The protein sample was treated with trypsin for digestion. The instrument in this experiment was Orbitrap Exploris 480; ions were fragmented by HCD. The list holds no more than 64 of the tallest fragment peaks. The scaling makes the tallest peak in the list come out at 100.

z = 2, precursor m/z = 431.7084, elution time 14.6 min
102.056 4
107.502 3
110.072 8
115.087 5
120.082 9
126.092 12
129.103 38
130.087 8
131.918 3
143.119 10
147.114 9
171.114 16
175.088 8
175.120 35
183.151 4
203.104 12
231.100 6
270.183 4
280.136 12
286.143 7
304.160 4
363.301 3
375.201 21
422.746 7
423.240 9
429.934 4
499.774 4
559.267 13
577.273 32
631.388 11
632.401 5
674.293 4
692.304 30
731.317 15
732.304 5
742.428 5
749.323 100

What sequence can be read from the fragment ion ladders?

The precursor at m/z 431.7084 with charge 2+ has a neutral mass of 861.402 Da.

Take water plus a proton (19.018) as the start and read the y series from the C-terminus:
y1 175.120: +156.102 = R
y2 304.160: +129.040 = E
y3 375.201: +71.041 = A
y? 577.273: +202.072 = a mass that would fit A + M, or C + V, or D + S
y? 692.304: +115.031 = D
y? 749.323: +57.019 = G
Step from the final y ion to the whole peptide (MH+): 113.09 = L/I

b series, read from the N-terminus, beginning at a proton (1.007):
b2 171.114: +170.107 = a mass that would fit A + V, or G + L/I
b3 286.143: +115.029 = D

These singly charged ions give only part of the sequence: LGD[gap 202.072]AER. Each L may be isoleucine.

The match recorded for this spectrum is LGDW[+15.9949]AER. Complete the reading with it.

W[+15.9949] accounts for the 202.072 gap (calc. 202.074).
Total: 861.398 Da calculated, 861.402 Da from the precursor.

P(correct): 90%
Peak identities:
- 749.323: y6
- 175.120: y1
- 577.273: y4
- 692.304: y5
- 375.201: y3
- 171.114: b2
- 731.317: y6-H2O
- 559.267: y4-H2O
- 280.136: y4-H2O++
- 143.119: a2
- 286.143: b3
- 732.304: y6-NH3
- 304.160: y2
- 674.293: y5-H2O
- 102.056: immonium E